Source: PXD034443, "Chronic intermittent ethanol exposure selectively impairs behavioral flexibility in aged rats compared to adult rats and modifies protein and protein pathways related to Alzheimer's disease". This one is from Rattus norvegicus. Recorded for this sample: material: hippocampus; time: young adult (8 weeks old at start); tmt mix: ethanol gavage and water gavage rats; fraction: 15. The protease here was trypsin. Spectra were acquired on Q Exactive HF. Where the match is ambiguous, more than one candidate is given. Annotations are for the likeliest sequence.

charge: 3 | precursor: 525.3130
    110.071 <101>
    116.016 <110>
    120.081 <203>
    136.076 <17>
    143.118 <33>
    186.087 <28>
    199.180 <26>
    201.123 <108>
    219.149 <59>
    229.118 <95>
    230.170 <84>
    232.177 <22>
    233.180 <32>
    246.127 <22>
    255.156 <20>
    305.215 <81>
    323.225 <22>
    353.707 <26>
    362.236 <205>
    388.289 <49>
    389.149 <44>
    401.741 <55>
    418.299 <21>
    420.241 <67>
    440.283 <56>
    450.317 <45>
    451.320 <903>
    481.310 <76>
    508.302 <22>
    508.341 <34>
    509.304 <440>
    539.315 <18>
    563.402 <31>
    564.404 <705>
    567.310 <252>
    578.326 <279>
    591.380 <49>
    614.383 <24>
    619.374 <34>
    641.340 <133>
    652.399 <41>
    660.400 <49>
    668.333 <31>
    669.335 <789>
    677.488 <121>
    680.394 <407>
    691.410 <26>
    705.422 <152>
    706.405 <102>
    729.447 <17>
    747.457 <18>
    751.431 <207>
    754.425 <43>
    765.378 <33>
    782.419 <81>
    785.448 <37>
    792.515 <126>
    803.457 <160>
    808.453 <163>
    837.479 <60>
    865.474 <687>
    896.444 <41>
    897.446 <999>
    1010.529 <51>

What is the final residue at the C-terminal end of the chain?
K, that is, lysine.

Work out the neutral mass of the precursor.
The neutral mass is 1572.917 Da, from (m/z − 1.00728) × 3.

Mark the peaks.
120.081 immonium F, 201.123 internal-ID-CO, 229.118 internal-ID, 305.215 tag ion, 362.236 b1, 389.149 internal-C(cam)ID, 451.320 y1, 481.310 a2, 509.304 b2, 564.404 y2, 641.340 a3, 669.335 b3, 677.488 y3, 754.425 a4, 782.419 b4, 792.515 y4, 897.446 b5, 1010.529 b6

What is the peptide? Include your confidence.
(tmtpro)-GFC(cam)IDILK(tmtpro)
Chance of being right: 99%
Not ruled out: -

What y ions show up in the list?
y1, y2, y3 and y4.

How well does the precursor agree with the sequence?
The error is -1.5 ppm relative to the theoretical m/z of 525.3138.